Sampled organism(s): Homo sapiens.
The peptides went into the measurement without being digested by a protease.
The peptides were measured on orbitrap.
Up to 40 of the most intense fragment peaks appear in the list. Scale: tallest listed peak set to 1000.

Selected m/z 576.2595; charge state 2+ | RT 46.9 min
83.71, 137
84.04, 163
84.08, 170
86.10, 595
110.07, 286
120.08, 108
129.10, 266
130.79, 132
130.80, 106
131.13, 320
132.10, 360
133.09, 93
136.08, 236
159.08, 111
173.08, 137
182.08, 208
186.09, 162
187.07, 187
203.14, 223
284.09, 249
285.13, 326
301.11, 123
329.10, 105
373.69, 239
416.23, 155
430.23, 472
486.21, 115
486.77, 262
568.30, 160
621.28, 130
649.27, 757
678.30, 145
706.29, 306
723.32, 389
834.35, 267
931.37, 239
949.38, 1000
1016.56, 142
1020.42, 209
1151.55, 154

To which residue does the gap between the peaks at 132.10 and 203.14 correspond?
gap=71.04; residue=alanine (A); residue mass=71.04

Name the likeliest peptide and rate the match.
- FHSGGYGQDAL (very high)

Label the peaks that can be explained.
b9 at 949.38 | b6 at 649.27 | imm L/I at 86.10 | y7 at 723.32 | y1 at 132.10 | b2 at 285.13 | b7 at 706.29 | imm H at 110.07 | b8 at 834.35 | b9-H2O at 931.37 | imm Y at 136.08 | y2 at 203.14 | b10 at 1020.42 | internal DA at 187.07 | imm Q-NH3 at 84.04 | internal GQ at 186.09 | a7 at 678.30 | a6 at 621.28 | internal GQD at 301.11 | b5 at 486.21 | internal DA-CO at 159.08 | imm F at 120.08

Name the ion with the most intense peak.
Peak at m/z 949.38, assigned b9: the first 9 residues (FHSGGYGQD), charge 1+.

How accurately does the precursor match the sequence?
Theory gives m/z 576.2594; the error is then +0.1 ppm.

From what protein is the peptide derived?
Catenin beta-1 (CTNNB1, P35222), residues 719 to 729.

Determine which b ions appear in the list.
b2, b5, b6, b7, b8, b9 and b10.